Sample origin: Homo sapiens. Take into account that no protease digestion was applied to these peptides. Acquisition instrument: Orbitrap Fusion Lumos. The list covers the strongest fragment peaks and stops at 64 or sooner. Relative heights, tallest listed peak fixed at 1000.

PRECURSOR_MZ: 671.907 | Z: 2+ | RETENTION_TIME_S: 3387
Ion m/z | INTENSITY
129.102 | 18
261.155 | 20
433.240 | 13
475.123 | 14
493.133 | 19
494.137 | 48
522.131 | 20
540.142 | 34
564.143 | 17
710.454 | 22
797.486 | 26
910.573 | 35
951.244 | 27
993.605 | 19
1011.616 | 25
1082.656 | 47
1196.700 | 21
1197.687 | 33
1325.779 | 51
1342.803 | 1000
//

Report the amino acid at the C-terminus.
The residue is lysine (K).

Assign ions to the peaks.
y1-H2O = 129.102 | y2 = 261.155 | y4 = 433.240 | b6 = 710.454 | b7 = 797.486 | b8 = 910.573 | b9-H2O = 993.605 | b9 = 1011.616 | b10 = 1082.656 | b11 = 1196.700 | precursor = 1342.803

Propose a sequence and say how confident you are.
RVLELVSITANK
Assignment confidence: near certain
Not ruled out: n/a

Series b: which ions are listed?
b6, b7, b8, b9, b10 and b11.